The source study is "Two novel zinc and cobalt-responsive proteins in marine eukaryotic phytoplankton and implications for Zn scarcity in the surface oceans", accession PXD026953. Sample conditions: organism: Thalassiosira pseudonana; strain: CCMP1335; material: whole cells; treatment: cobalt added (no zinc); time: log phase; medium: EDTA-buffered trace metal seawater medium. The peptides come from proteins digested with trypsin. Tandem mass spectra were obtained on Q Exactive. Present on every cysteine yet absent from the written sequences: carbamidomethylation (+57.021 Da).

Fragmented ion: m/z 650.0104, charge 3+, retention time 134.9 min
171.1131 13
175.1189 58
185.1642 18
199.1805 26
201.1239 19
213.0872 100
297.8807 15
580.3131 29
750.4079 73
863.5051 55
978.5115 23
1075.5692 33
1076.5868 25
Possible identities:
1. VISNM(ox)GALAPDLVAYLER, 0.90
Precursor mass error: -2.1 ppm; Bonds covered: 6 of 17; Protein match: Uncharacterized protein (THAPSDRAFT_24506, B8CAF5); Residues: 153-170; Residues the ladder does not order: V1-A9, V13-A14, Y15-E17
Assignments:
  175.1189 y1
  580.3131 y4
  750.4079 y6
  863.5051 y7
  978.5115 y8
  1075.5692 y9
  185.1642 a2
  171.1131 internal VA
  201.1239 internal IS
  213.0872 internal PD